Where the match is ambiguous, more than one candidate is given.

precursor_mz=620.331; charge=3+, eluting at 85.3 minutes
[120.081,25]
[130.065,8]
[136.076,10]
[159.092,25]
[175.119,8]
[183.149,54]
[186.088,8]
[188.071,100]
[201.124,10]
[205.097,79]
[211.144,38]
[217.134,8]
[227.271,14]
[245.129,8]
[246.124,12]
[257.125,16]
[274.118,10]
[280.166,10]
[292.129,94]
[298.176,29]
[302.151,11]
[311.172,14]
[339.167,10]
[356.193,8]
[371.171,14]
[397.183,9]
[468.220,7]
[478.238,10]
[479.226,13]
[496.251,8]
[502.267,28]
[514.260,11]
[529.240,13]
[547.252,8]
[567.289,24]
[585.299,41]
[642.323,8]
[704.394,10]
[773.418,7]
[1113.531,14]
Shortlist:
#1 QGAVSAAPFGSASILPISW (90%)
Modified residues: none; Backbone bonds with an ion: 8 of 18; Peptide ends: one end was not made by the enzyme; Residues whose order the peaks leave open: Q1-G2, S5-A6, P8-L15, P16-I17
Interpreted peaks: y1 at 205.097 | y2 at 292.129 | y4 at 502.267 | b2 at 186.088 | b3 at 257.125 | b4 at 356.193 | b6 at 514.260 | b7 at 585.299 | y2-H2O at 274.118 | b4-NH3 at 339.167 | b6-H2O at 496.251 | b7-H2O at 567.289 | b13-H2O at 1113.531 | int LP-CO at 183.149 | int SI at 201.124 | int LP at 211.144 | int PF-CO at 217.134 | int PF at 245.129 | int PIS-H2O at 280.166 | int PIS at 298.176 | int PFG at 302.151 | int PFGSAS at 547.252 | Imm-F at 120.081 | Imm-W at 159.092

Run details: Cleaved with trypsin. The fragmentation method was HCD.